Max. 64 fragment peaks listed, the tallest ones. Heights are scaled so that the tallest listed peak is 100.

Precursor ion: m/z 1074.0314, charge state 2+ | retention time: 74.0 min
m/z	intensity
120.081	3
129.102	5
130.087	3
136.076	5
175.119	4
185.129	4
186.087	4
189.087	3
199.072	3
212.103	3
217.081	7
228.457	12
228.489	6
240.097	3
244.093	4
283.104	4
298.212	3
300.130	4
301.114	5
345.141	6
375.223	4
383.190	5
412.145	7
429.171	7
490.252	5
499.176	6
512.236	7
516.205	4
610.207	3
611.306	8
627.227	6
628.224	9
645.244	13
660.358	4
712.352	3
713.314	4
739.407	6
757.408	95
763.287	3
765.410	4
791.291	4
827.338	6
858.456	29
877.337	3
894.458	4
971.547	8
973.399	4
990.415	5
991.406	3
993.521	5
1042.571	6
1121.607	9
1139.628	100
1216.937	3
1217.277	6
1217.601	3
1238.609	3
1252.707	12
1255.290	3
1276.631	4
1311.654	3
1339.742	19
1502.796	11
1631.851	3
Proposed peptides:
1) SEQGNEYSLPALTPGLDEVK: 99%
Mods: none
Monoisotopic mass: 2146.0430 Da
Matched intensity: 82%
Backbone bonds with an ion: 14 of 19
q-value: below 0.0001
Protein match: Paired box protein Pax-2 (PAX2, Q02962)
Location: 285-304
Order not shown by the fragments: S1-E2, G4-N5, G15-L16, E18-K20
Assignments:
375.223,y3
490.252,y4
660.358,y6
757.408,y7
858.456,y8
971.547,y9
1042.571,y10
1139.628,y11
1252.707,y12
1339.742,y13
1502.796,y14
1631.851,y15
217.081,b2
345.141,b3
516.205,b5
645.244,b6
129.102,y1-H2O
130.087,y1-NH3
739.407,y7-H2O
1121.607,y11-H2O
199.072,b2-H2O
499.176,b5-NH3
627.227,b6-H2O
628.224,b6-NH3
791.291,b7-NH3
877.337,b8-H2O
990.415,b9-H2O
991.406,b9-NH3
189.087,a2
185.129,int AL
186.087,int QG
244.093,int NE
283.104,int GNE-H2O
300.130,int QGN
301.114,int GNE
383.190,int PGLD
429.171,int EQGN
512.236,int PGLDE
611.306,int PGLDEV
136.076,Y immonium

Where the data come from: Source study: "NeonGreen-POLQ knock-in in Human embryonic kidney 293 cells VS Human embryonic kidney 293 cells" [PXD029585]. Derived from Homo sapiens. Conditions of this sample: strain: HEK-293T; material: nuclear extract; extract: mNeonGreen-Trap immunoprecipitation. The sample was digested using trypsin. The fragmentation method was HCD, and the measurements were made on Orbitrap Exploris 480.